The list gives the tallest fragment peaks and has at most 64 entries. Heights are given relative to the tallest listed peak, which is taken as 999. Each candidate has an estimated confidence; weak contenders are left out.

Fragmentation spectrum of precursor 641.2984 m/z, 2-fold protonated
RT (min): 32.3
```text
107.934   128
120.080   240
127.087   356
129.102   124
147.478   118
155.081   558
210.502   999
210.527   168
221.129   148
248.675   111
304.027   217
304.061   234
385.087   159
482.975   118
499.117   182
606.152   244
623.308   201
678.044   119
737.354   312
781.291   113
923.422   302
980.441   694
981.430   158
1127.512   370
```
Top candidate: GPFGGENGEYVR [fairly high]
Modifications: none | Formula: C56H80N16O19 | Theoretical neutral mass: 1280.5786 Da | Matched intensity: 48% | Cleavages seen: 5 of 11 | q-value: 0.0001 | Measured neutral mass: 1280.582 Da | Order taken from the database: G1-P2, G5-E6, G8-R12
What each peak is: immonium F at 120.080 | a2 at 127.087 | b2 at 155.081 | y5 at 623.308 | y6 at 737.354 | y8 at 923.422 | y9 at 980.441 | y10 at 1127.512

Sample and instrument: The biological source of the sample is Toxoplasma gondii. Parasite lysates immunoprecipitated with anti-Ty or anti-myc on protein A beads; iST kit (IP) or urea/trypsin in-solution digestion (input); nanoLC C18 90 min gradient, Q Exactive HF, data-dependent HCD. Digestion enzyme: trypsin. Measurements were performed with Q Exactive HF as the instrument.